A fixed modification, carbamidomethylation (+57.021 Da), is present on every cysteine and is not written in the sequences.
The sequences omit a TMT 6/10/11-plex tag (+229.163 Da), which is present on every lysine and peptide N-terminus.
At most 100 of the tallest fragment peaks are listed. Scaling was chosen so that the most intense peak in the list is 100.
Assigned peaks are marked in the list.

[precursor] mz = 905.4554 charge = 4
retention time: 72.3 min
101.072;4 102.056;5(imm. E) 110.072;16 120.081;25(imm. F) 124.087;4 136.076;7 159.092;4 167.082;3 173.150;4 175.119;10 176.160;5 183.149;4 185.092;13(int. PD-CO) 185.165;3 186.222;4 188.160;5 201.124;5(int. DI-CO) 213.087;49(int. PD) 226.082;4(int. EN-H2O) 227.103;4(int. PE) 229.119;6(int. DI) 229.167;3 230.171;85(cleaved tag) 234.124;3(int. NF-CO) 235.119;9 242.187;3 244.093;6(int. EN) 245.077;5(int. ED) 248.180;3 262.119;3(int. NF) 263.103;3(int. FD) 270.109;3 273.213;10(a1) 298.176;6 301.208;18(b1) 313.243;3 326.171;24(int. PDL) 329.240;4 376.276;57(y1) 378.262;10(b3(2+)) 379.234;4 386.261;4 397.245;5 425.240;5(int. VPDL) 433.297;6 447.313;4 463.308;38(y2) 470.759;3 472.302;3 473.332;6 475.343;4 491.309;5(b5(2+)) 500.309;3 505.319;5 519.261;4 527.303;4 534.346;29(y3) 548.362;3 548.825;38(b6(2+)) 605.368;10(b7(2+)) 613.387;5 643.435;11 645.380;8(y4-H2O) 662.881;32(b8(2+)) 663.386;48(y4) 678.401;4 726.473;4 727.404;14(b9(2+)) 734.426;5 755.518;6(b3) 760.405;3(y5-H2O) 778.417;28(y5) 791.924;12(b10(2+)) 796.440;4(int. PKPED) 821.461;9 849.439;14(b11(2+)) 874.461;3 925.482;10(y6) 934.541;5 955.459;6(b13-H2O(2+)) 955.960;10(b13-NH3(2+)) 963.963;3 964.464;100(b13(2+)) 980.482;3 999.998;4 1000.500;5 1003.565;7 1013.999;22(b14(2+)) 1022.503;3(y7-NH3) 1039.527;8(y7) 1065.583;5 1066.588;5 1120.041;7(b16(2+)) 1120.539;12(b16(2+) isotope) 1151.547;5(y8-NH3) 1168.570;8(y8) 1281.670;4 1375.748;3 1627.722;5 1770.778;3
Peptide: APKPEDIDEEDDDVPDLVENFDEASK
Conf.: near certain, 99%
Chemical formula: C148[13C]12H247N32[15N]3O59
Precursor error: +5.7 ppm
Explained intensity: 76%
Cleavages seen: 20 of 25
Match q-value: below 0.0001
From protein: Transcription factor BTF3 homolog 4 (Btf3l4, Q9CQH7)
Measured neutral mass: 3617.792 Da
Residues whose order the peaks leave open: P2-K3, P4-E5, P15-D16, L17-V18

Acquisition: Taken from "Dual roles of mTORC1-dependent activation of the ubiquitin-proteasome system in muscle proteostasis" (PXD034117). organism=Mus musculus. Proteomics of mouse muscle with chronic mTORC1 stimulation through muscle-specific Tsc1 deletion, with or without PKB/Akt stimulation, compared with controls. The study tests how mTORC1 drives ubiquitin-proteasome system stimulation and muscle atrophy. Sample details: material: skeletal muscle. Proteins were subjected to digestion with trypsin. Instrument for these spectra: Q Exactive HF.